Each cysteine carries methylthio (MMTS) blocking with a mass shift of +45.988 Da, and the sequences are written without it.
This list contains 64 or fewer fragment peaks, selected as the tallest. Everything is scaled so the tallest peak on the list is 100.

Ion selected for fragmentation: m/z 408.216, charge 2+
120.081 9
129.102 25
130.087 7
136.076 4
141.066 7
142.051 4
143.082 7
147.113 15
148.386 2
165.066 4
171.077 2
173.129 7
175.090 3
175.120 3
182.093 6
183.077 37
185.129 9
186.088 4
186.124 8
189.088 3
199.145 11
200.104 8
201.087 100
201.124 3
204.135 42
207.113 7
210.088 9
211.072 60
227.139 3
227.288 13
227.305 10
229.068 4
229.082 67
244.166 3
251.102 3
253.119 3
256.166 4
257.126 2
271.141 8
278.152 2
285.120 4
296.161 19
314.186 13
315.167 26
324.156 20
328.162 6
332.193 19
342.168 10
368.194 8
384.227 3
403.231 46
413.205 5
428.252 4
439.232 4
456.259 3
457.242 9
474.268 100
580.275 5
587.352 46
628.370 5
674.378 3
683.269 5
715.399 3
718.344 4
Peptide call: (+26)-DSLAAQGK, highly likely
Modifications: an acetaldehyde adduct on the N-terminus | Share of listed intensity explained: 76% | Backbone bonds with an ion: 7 of 7 | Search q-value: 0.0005 | Measured neutral mass: 814.417 Da
Identified fragments:
129.10: y1-H2O
130.09: y1-NH3
142.05: b1
143.08: int AA
147.11: y1
173.13: int SL-CO
185.13: int LA
186.09: int QG
186.12: y2-H2O
200.10: int AQ
201.09: a2
201.12: int SL
204.14: y2
211.07: b2-H2O
229.08: b2
256.17: int LAA
257.13: int AQG
271.14: int AAQ
314.19: y3-H2O
315.17: y3-NH3
324.16: b3-H2O
328.16: int AAQG
332.19: y3
342.17: b3
384.23: int LAAQ
403.23: y4
413.21: b4
457.24: y5-NH3
474.27: y5
587.35: y6
674.38: y7

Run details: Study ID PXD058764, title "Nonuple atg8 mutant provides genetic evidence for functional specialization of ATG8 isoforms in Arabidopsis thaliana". Source organism: Arabidopsis thaliana. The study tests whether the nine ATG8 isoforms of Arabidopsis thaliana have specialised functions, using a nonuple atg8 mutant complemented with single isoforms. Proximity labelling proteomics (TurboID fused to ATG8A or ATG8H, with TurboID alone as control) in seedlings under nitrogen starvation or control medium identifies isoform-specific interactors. Digestion: trypsin. The mass spectrometer used was Orbitrap Exploris 480, with HCD as the fragmentation method.